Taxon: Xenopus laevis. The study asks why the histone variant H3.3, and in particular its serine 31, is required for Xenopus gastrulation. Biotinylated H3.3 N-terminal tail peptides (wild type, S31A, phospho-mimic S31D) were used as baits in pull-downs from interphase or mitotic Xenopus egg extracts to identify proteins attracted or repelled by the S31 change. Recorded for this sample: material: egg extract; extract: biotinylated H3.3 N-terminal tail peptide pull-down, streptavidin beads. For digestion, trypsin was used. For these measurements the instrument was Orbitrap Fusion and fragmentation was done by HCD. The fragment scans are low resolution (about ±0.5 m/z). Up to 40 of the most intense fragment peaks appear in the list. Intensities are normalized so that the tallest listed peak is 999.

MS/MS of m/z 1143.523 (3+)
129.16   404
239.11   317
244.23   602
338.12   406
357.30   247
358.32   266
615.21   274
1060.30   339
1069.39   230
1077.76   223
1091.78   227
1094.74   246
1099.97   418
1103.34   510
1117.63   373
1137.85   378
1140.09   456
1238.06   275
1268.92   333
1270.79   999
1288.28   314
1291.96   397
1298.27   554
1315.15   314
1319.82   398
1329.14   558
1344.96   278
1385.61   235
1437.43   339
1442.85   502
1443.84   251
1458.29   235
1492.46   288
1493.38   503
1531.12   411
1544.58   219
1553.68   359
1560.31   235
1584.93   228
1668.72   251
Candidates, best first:
- VSEETNDDGFSQEMSLDEWKLLQDQNRSK (prob. 60%)
- something unlisted (prob. 40%)
Neutral mass: 3427.547 Da
Fragment annotation:
y1-H2O+	129.16
y17++	1060.30
b19-H2O++	1091.78
b28+++ or b10+	1094.74
prec-H2O+++	1137.85
y23++	1385.61
y25++	1492.46
y12+	1544.58